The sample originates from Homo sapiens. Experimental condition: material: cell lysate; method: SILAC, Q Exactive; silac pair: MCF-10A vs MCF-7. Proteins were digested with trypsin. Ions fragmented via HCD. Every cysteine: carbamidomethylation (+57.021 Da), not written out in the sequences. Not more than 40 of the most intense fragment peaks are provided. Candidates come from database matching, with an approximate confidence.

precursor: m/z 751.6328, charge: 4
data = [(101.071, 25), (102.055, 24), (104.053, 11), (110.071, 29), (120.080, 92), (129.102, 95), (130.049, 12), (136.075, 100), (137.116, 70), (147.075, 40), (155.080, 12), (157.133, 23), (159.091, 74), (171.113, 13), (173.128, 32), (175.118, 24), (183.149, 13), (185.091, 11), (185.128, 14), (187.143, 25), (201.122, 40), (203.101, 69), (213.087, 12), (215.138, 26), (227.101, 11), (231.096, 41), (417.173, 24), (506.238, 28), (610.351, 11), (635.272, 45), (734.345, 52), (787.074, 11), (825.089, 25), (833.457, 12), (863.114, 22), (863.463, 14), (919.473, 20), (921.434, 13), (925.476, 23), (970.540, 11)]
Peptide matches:
#1 TEWLDGKHVVFGKVKEGMNIVEAMER isolated at M+1 - 85%
Modifications: none
Share of listed intensity explained: 46%
Backbone bonds with an ion: 8 of 25
Species: Homo sapiens
Order taken from the database: T1-E2, D5-V10, F11-I20, A23-E25
Peak annotations:
y1 +R	175.118
y4 +AME	506.238
y5 +E	635.272
y6 +V	734.345
y16 2+	919.473
y22 3+	825.089
b2 +TE	231.096
b3 +W	417.173
b2-H2O	213.087
a2	203.101
immonium E	102.055
immonium M	104.053
immonium H	110.071
immonium F	120.080
immonium W	159.091